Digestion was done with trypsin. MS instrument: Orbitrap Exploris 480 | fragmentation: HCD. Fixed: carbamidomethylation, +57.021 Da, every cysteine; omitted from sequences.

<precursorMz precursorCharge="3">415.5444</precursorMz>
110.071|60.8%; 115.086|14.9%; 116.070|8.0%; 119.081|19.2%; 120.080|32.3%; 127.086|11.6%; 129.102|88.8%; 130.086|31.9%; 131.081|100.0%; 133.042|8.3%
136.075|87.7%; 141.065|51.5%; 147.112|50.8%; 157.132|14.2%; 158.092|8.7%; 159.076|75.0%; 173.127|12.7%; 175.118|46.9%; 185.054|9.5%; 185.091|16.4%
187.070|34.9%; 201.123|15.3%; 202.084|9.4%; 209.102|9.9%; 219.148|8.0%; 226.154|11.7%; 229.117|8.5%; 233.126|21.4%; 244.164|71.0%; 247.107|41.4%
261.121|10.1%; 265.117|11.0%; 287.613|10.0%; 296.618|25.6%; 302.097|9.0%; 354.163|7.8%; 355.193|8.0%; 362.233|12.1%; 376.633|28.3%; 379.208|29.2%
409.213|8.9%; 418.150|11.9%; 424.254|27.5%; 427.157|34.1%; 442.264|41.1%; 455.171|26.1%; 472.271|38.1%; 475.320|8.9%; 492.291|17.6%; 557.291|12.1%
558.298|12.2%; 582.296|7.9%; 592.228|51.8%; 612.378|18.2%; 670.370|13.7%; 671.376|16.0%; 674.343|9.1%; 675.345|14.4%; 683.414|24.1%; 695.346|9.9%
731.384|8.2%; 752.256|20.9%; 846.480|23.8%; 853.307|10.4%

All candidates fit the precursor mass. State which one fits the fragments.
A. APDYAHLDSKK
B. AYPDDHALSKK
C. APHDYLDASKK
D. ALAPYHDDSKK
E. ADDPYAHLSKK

Option: E; peptide: ADDPYAHLSKK. Number of matched b and y ions: 2 for A, 4 for B, 2 for C, 2 for D and 9 for E.

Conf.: 99%
Fragment annotation: 147.11 is y1 | 362.23 is y3 | 475.32 is y4 | 612.38 is y5 | 683.41 is y6 | 846.48 is y7 | 472.27 is y8++ | 187.07 is b2 | 302.10 is b3 | 129.10 is y1-H2O | 130.09 is y1-NH3 | 159.08 is a2 | 582.30 is int. PYAHL | 110.07 is immonium H | 136.08 is immonium Y